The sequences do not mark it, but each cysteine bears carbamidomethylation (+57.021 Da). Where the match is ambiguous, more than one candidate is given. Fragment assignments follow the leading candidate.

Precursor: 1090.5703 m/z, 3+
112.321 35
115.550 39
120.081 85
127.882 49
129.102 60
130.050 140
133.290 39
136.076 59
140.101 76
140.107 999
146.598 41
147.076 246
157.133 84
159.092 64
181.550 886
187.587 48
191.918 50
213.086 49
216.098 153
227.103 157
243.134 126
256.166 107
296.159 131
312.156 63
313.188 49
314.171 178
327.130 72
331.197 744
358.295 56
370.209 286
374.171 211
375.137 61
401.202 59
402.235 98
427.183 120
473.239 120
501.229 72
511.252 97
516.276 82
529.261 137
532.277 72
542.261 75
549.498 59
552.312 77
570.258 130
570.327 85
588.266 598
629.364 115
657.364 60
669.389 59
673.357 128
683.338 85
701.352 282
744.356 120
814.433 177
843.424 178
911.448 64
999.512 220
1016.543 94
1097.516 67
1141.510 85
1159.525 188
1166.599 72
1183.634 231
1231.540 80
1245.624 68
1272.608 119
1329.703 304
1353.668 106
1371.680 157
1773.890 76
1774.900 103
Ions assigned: 147.076 (y1); 331.197 (y2); 402.235 (y3); 516.276 (y4); 629.364 (y5); 552.312 (y9^2); 1329.703 (y11); 243.134 (b2); 314.171 (b3); 401.202 (b4); 529.261 (b5); 1159.525 (b11); 1272.608 (b12); 1371.680 (b13); 130.050 (y1-NH3); 313.188 (y2-H2O); 296.159 (b3-H2O); 511.252 (b5-H2O); 1141.510 (b11-H2O); 1353.668 (b13-H2O); 216.098 (int. GAS); 312.156 (int. PDV); 370.209 (int. NAK[Propionyl]); 374.171 (int. PEF); 427.183 (int. PDVD); 473.239 (int. PEFV); 588.266 (int. PEFVD); 701.352 (int. PEFVDI); 120.081 (immonium F)
Interpretation: ELASQPDVDGFLVGGASLK[Propionyl]PEFVDIINAK[Propionyl]Q [35%]

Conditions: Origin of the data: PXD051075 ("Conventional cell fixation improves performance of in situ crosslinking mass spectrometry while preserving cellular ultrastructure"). Species in the dataset: Escherichia coli and Homo sapiens. Conditions of this sample: strain: A549; material: cells; treatment: no fixation; dose: 1 mM labeling reagent; time: 30 min labeling; medium: Ham's F-12K with 10% FBS. Proteolysis was carried out with trypsin. Mass spectrometer Orbitrap Eclipse, fragmentation HCD.